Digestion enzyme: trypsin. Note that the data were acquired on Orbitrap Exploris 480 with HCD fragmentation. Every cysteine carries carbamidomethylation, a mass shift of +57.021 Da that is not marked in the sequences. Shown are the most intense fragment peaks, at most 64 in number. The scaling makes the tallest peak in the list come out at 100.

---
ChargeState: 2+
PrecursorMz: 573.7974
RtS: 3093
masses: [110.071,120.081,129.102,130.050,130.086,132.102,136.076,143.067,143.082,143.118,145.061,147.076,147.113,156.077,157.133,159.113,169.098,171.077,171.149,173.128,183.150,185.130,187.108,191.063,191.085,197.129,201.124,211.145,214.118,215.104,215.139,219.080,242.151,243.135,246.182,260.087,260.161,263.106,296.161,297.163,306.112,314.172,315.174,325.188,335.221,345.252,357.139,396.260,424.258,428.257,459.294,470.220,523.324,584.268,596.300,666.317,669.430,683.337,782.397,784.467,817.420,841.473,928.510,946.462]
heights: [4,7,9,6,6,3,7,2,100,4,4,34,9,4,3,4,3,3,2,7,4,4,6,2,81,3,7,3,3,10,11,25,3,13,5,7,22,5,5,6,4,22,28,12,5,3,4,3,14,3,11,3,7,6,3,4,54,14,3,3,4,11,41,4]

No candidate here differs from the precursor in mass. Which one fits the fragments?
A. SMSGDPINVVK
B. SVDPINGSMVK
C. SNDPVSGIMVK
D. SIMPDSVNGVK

Option A, SMSGDPINVVK. Matched fragment ions of the b and y series: 11 for A, 4 for B, 2 for C and 4 for D.

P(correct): 0.99
Ion assignments: 129.10 -> y1-H2O | 130.09 -> y1-NH3 | 147.11 -> y1 | 191.09 -> a2 | 219.08 -> b2 | 246.18 -> y2 | 260.09 -> internal SGD | 306.11 -> b3 | 325.19 -> internal PIN | 335.22 -> y6 2+ | 345.25 -> y3 | 357.14 -> internal SGDP | 424.26 -> internal PINV | 459.29 -> y4 | 523.32 -> internal PINVV | 669.43 -> y6 | 784.47 -> y7 | 841.47 -> y8 | 928.51 -> y9